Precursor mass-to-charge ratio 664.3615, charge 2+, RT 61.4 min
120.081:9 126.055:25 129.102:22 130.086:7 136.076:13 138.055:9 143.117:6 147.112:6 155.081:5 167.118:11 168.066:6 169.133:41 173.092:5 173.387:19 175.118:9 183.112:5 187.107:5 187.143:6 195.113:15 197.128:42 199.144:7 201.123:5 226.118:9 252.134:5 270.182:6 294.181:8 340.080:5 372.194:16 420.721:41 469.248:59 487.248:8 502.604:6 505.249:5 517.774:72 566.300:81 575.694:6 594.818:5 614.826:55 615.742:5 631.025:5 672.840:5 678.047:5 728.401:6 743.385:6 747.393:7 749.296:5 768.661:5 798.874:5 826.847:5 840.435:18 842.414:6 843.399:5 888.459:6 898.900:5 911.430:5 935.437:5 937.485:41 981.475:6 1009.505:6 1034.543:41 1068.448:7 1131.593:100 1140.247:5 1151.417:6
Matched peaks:
136.076 → Imm-Y
155.081 → int GP
167.118 → int PP-CO
169.133 → a2
175.118 → y1
195.113 → int PP
197.128 → b2
294.181 → b3
372.194 → y7^2
420.721 → y8^2
469.248 → y9^2
517.774 → y10^2
566.300 → y11^2
614.826 → y12^2
743.385 → y7
840.435 → y8
937.485 → y9
1034.543 → y10
1131.593 → y11
Leading candidate: VPPPPPPPYGPGR
Certainty: 99%
Mods: none
Elemental formula: C64H94N16O15
Monoisotopic mass: 1326.7085 Da
Bond coverage: 7 of 12
Measured neutral mass: 1326.708 Da
Cleavage: one end was not made by the enzyme
Stretches of unproven order: P7-G12

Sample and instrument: Experimental condition: organism: human gut microbiota; material: fecal microbes (stool). Protease for the digest: trypsin. Fragmentation: HCD; instrument: Orbitrap Fusion.